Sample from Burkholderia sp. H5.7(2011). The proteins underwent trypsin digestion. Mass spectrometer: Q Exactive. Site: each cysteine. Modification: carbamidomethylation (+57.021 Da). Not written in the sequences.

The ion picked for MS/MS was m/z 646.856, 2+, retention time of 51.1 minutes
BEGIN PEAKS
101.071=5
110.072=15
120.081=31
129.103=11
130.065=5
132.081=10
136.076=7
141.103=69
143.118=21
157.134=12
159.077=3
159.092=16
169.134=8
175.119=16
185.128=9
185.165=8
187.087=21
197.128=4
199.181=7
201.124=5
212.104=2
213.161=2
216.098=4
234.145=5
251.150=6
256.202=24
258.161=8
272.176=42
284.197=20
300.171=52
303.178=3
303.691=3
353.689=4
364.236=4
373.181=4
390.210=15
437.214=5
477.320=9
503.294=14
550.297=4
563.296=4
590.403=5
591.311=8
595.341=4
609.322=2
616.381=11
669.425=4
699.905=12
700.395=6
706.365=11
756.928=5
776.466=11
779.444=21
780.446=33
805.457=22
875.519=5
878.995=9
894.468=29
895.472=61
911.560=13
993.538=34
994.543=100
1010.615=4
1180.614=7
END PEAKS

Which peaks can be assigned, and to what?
{"imm(Q)": 101.071, "imm(Y)": 136.076, "imm(W)": 159.092, "y1": 175.119, "a2": 272.176, "b2": 300.171, "y2": 303.178, "y3-NH3": 373.181, "y3": 390.210, "y4": 503.294, "y5": 616.381, "y6": 779.444, "y7": 894.468, "y8": 993.538}

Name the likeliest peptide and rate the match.
1. LWVDYLLSQR (99%)